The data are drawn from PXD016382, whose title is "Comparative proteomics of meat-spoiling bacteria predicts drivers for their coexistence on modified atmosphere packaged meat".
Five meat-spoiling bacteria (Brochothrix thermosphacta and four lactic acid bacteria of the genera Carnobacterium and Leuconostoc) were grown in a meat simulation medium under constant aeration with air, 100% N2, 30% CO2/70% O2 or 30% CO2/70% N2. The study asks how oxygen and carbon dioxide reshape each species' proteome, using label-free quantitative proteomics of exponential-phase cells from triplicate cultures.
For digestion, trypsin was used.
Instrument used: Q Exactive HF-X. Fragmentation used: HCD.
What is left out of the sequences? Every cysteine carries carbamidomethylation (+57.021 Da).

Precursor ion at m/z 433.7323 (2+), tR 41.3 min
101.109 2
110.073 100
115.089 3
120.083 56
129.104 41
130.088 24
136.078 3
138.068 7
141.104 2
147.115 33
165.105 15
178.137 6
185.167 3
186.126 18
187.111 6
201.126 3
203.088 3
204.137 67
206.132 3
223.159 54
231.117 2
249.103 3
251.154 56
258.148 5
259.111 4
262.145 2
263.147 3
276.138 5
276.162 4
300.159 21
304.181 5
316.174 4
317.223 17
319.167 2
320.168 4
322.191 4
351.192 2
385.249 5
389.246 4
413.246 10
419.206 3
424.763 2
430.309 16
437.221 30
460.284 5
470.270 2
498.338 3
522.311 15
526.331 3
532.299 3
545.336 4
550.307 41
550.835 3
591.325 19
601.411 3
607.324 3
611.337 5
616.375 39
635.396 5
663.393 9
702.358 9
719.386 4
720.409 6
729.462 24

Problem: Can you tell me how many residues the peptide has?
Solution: It has 7 residues.

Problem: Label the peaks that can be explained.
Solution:
imm K 101.109
imm F 120.083
y1-H2O 129.104
y1-NH3 130.088
y1 147.115
y2-H2O 258.148
b2-NH3 259.111
b2 276.138
y2 276.162
y6-H2O++ 351.192
y3 389.246
y4 460.284
y5 591.325
y6-NH3 702.358
y6 719.386

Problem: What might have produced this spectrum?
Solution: FQMALEK
Match confidence: 99%
Likely interfering peptide: HLADLLGK, 2+, precursor 433.76. Ions: y2 204.137, b2 251.154, y3 317.223, b3 322.191, y4 430.309, b4 437.221, y5 545.336, b5 550.307, y6 616.375, b6 663.393, b7 720.409, y7 729.462